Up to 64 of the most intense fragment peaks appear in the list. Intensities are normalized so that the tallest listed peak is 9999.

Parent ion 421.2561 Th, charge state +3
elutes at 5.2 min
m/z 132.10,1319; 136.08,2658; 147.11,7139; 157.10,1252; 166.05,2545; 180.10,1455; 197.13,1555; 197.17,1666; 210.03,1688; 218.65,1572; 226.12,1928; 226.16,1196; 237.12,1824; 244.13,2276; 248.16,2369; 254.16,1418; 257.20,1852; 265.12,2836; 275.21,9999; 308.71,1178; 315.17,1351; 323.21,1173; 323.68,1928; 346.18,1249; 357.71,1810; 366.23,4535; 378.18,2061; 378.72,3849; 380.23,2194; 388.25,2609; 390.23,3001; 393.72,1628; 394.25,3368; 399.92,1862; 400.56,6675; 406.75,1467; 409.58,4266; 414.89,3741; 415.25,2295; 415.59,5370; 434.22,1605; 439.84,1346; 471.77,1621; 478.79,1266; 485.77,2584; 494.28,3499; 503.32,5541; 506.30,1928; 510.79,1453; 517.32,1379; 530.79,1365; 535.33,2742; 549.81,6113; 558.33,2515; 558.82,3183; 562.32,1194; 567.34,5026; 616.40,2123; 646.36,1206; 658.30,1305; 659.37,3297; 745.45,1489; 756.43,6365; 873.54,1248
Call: KLM[Oxidation]KEILDKK
Estimated confidence: almost certain, 99%
Modified residues: oxidation on M3 | Mass error: -0.8 ppm | Intensity explained: 49% | Backbone bonds with an ion: 9 of 9 | Order taken from the database: none
Peak assignments: 147.11 is y1, 275.21 is y2, 390.23 is y3, 503.32 is y4, 616.40 is y5, 308.71 is y5^2, 745.45 is y6, 873.54 is y7, 510.79 is y8^2, 567.34 is y9^2, 517.32 is b4, 646.36 is b5, 323.68 is b5^2, 380.23 is b6^2, 494.28 is b8^2, 558.33 is b9^2, 257.20 is y2-H2O, 478.79 is y8-CH4SO^2, 535.33 is y9-CH4SO^2, 558.82 is y9-NH3^2, 315.17 is b5-NH3^2, 485.77 is b8-NH3^2, 549.81 is b9-NH3^2, 399.92 is p-CH4SO^3, 415.25 is p-H2O^3, 415.59 is p-NH3^3, 244.13 is int(DK)

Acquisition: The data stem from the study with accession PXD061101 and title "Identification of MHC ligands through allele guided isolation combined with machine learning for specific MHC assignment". The sample was taken from Homo sapiens. Sample conditions: strain: LP-1; material: cell line MHC class I immunopeptides; extract: 35% acetonitrile C18 elution. Protease: none. Fragment spectra were generated by HCD and measured on Q Exactive.